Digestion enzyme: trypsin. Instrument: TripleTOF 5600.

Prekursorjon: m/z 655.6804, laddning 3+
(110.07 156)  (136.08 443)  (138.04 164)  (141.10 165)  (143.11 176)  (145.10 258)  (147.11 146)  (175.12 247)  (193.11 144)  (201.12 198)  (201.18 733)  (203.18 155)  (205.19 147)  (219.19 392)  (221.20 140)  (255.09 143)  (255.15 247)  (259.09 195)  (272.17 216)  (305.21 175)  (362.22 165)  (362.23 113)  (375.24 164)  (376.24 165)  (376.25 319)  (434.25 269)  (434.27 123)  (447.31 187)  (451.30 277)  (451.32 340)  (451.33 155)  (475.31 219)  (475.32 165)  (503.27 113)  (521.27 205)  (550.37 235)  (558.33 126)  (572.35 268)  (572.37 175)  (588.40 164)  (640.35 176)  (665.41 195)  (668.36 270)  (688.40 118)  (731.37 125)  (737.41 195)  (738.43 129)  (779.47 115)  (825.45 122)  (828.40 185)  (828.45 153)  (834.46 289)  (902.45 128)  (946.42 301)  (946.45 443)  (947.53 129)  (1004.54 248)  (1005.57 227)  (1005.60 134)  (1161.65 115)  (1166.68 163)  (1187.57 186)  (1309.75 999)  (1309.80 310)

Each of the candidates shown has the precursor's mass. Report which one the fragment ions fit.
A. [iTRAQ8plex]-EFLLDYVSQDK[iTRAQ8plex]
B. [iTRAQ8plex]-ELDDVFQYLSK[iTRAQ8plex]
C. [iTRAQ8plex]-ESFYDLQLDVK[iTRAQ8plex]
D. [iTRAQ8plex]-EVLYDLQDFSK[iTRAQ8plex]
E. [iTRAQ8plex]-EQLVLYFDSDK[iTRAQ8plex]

The answer is C. b and y ions with a match: 2 for A, 2 for B, 8 for C, 2 for D and 2 for E.

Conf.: high, 99%
Assigned peaks:
136.08,immonium Y
305.21,whole tag
434.25,b1
434.27,y1-NH3
451.32,y1
503.27,b2-H2O
521.27,b2
550.37,y2
640.35,a3
665.41,y3
668.36,b3
946.45,b5
1187.57,b7